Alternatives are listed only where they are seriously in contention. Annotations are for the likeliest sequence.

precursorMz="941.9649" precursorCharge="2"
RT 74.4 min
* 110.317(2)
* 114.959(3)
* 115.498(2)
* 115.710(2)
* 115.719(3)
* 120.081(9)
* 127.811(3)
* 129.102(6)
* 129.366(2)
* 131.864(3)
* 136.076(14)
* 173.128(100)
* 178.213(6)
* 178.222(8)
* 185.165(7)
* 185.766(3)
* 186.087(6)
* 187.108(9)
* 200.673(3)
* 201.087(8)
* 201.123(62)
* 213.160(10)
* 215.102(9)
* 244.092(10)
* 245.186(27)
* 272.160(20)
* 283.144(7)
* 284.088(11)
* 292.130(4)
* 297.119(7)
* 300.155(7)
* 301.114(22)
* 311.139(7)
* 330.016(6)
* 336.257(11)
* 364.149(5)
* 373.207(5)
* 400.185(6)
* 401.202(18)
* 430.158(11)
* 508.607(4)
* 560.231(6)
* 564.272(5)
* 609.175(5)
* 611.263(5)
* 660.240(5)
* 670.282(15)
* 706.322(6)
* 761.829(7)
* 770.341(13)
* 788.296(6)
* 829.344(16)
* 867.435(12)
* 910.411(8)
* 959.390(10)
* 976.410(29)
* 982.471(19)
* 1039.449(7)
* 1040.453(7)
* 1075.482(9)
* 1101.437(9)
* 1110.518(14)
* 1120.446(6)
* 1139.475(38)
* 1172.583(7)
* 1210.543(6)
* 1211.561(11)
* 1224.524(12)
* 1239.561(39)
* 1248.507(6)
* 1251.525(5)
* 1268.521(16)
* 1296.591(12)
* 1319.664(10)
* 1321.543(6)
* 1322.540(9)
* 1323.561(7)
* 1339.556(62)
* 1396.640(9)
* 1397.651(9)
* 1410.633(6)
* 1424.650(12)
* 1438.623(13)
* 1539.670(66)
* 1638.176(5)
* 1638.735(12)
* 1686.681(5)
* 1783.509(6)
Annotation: 120.081 = Imm-F; 136.076 = Imm-Y; 173.128 = a2; 185.165 = internal VL-28; 186.087 = internal GQ; 187.108 = internal DV-28; 201.087 = internal AE; 201.123 = b2; 213.160 = internal VL; 215.102 = internal DV; 244.092 = internal DQ; 245.186 = y2; 272.160 = b3; 283.144 = internal YF-28; 300.155 = internal VAE; 301.114 = internal GQD; 311.139 = internal YF; 364.149 = internal AEY; 373.207 = a4; 400.185 = internal GQDV; 401.202 = b4; 430.158 = internal DQEG; 564.272 = b5; 761.829 = b13-17^2; 770.341 = b13^2; 867.435 = b7; 982.471 = b8; 1110.518 = b9; 1172.583 = y10; 1211.561 = a10; 1239.561 = b10; 1296.591 = b11; 1319.664 = y11; 1396.640 = a12; 1397.651 = a12 13C; 1424.650 = b12; 1539.670 = b13; 1638.735 = b14
Proposed sequence: TVAEYFRDQEGQDVLL
Estimated confidence: 0.99
Modifications: none; Elemental formula: C83H127N21O29; Intensity explained: 59%; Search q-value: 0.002; Protein match: ATP synthase F(1) complex subunit beta, mitochondrial (ATP5F1B, P06576); Location: 288-303; Stretches of unproven order: T1-V2

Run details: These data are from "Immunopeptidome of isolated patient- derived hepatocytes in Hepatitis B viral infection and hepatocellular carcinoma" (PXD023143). Taxonomy: Homo sapiens. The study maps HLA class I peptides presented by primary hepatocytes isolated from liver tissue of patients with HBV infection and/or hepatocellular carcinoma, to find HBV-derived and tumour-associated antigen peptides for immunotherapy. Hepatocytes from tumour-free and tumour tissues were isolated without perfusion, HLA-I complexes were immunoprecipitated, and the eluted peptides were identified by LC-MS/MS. Recorded for this sample: extract: HLA-I bound peptides (immunoprecipitation). No protease digestion was performed before the peptides were measured. Acquisition: HCD on Orbitrap Fusion Lumos.